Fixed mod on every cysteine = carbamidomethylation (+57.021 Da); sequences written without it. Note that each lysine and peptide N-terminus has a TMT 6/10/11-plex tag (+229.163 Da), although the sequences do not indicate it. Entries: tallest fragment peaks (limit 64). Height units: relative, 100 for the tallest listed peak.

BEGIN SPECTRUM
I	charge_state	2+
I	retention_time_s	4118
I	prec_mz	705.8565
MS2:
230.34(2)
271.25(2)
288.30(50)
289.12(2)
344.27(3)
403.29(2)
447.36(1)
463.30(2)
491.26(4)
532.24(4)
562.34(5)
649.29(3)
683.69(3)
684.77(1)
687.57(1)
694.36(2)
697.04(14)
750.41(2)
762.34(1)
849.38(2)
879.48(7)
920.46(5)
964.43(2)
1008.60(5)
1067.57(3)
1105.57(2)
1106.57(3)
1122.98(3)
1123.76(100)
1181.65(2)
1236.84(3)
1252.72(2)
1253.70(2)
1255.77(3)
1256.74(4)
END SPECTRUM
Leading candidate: NFASTEEDIR
How sure: very high, 99%
Elemental formula: C57[13C]4H96N15[15N]O22; Calculated mass: 1409.6990 Da; Backbone bonds with an ion: 9 of 9; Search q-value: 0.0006; Species: Paratrimastix pyriformis; Observed mass: 1409.698 Da; Cleavage: one end was not made by the enzyme
Fragment annotation: 271.25 = y2-NH3, 288.30 = y2, 344.27 = b1, 403.29 = y3, 463.30 = a2, 491.26 = b2, 532.24 = y4, 562.34 = b3, 649.29 = b4, 697.04 = parent-H2O^2+, 750.41 = b5, 849.38 = y7, 879.48 = b6, 920.46 = y8, 1008.60 = b7, 1067.57 = y9, 1105.57 = b8-H2O, 1106.57 = b8-NH3, 1123.76 = b8, 1236.84 = b9

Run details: The sample was obtained from Paratrimastix pyriformis. Proteins were subjected to digestion with trypsin. The mass spectrometer used was Orbitrap Fusion, with CID as the fragmentation method. Fragments were measured at unit resolution, so match them within 0.5 m/z.